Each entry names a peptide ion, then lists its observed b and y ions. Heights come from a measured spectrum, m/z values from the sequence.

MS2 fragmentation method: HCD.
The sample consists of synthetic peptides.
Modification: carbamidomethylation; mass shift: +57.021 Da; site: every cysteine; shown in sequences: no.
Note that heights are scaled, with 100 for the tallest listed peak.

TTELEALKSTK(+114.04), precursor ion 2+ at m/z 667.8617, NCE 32
203.103	44	b2
261.156	45	y1
332.145	52	b3
362.203	26	y2
445.229	17	b4
449.235	33	y3
487.264	5	b9++
502.293	4	y8++
574.272	7	b5
577.330	68	y4
645.309	9	b6
690.414	56	y5
758.393	5	b7
761.452	86	y6
890.494	100	y7
973.520	5	b9
1003.578	71	y8
1132.621	40	y9

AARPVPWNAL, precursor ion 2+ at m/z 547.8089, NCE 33
132.102	26	y1
159.095	3	W immonium
203.139	22	y2
248.156	2	b5++
296.682	13	b6++
299.183	12	b3
317.182	2	y3
389.722	4	b7++
396.235	2	b4
446.743	14	b8++
482.262	13	b9++
495.304	100	b5
592.357	4	b6
600.314	4	y5
778.436	35	b7
892.479	42	b8
963.516	8	b9

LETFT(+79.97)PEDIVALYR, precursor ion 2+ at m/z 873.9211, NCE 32
175.119	10	y1
243.134	19	b2
338.182	12	y2
344.182	18	b3
451.266	7	y3
522.303	21	y4
538.293	7	y9++
621.372	21	y5
734.456	16	y6
849.483	17	y7
978.525	12	y8
1075.578	100	y9

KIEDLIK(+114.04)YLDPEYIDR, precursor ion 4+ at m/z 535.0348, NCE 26
175.119	6	y1
202.119	3	y3++
242.186	2	b2
283.650	20	y4++
290.146	17	y2
356.716	2	b6++
371.229	4	b3
396.698	47	y6++
403.230	48	y3
454.211	8	y7++
477.785	9	b7++
486.256	17	b4
559.316	4	b8++
566.293	100	y4
592.285	4	y9++
599.340	75	b5
615.858	7	b9++
673.372	48	b10++
695.336	11	y5
712.424	45	b6
713.354	56	y10++
721.898	10	b11++
769.896	6	y11++
786.419	33	b12++
792.389	20	y6
867.951	6	b13++
907.416	9	y7
954.562	7	b7
1020.500	6	y8
1117.625	3	b8
1230.709	2	b9
1345.736	3	b10

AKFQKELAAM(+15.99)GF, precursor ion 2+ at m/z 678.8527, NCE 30
166.086	44	y1
200.139	100	b2
223.108	37	y2
347.208	24	b3
370.143	72	y3
441.180	27	y4
475.266	24	b4
494.285	19	b9++
512.217	22	y5
567.802	36	b10++
603.361	24	b5
845.488	33	b7
882.439	33	y8
916.525	43	b8
987.562	58	b9
1157.566	55	y10

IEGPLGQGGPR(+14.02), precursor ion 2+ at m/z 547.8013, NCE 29
189.135	7	y1
243.134	28	b2
286.187	3	y2
300.155	10	b3
343.209	5	y3
397.208	5	b4
398.227	39	y8++
400.230	31	y4
426.738	86	y9++
491.259	10	y10++
528.289	15	y5
585.310	74	y6
698.394	18	y7
795.447	20	y8
852.469	100	y9
906.468	4	b10
981.511	19	y10

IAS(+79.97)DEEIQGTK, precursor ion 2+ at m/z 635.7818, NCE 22
147.113	28	y1
185.128	52	b2
305.182	52	y3
352.127	12	b3
433.241	46	y4
546.325	16	y5
579.240	50	y10++
675.367	29	y6
804.410	15	y7
838.323	10	b7
919.437	27	y8
1086.435	100	y9
1157.472	37	y10

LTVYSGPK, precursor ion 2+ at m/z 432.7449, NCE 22
215.139	44	b2
244.166	1	y2
301.187	2	y3
325.679	4	y6++
376.203	3	y7++
388.219	6	y4
551.282	29	y5
650.351	100	y6
751.398	44	y7

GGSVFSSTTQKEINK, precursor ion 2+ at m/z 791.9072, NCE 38
147.113	47	y1
202.082	100	b3
261.156	63	y2
301.151	31	b4
374.240	25	y3
481.269	9	y8++
503.282	28	y4
631.377	35	y5
641.836	9	y11++
860.484	25	y7
961.531	22	y8
1048.563	25	y9
1135.595	67	y10
1209.575	13	b12
1282.664	47	y11